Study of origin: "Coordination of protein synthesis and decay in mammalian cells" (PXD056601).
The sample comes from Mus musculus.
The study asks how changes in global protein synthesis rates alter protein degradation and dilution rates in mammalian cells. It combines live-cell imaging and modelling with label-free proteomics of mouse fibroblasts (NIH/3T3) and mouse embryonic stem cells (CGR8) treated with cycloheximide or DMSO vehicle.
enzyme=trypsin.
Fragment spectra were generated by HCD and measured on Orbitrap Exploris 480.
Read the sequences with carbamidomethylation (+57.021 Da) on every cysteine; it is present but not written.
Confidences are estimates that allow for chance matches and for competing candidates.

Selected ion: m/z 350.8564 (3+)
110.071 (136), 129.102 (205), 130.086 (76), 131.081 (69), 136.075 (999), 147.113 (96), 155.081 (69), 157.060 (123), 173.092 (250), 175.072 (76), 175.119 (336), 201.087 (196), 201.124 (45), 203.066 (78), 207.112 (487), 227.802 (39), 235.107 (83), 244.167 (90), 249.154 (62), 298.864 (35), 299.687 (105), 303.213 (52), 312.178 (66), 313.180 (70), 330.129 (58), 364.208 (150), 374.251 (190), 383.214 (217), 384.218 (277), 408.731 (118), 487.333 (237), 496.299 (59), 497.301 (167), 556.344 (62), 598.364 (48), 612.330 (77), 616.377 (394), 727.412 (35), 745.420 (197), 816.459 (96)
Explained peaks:
| m/z | ion |
|---|---|
| 136.075 | immonium Y |
| 207.112 | a2 |
| 616.377 | y5 |
| 175.119 | y1 |
| 173.092 | int. AE-28 |
| 487.333 | y4 |
| 745.420 | y6 |
| 201.087 | int. AE |
| 374.251 | y3 |
| 364.208 | y6-18(2+) |
| 408.731 | y7(2+) |
| 299.687 | y5-18(2+) |
| 816.459 | y7 |
| 244.167 | y4(2+) |
| 235.107 | b2 |
| 330.129 | int. AEE |
| 303.213 | y2 |
| 598.364 | y5-18 |
| 727.412 | y6-18 |
Suggested sequence: AYAEELAKR, 0.99
Mods: none | Elemental formula: C46H75N13O15 | Calculated monoisotopic mass: 1049.5506 Da | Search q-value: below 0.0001 | Measured neutral mass: 1049.547 Da | Order taken from the database: A1-Y2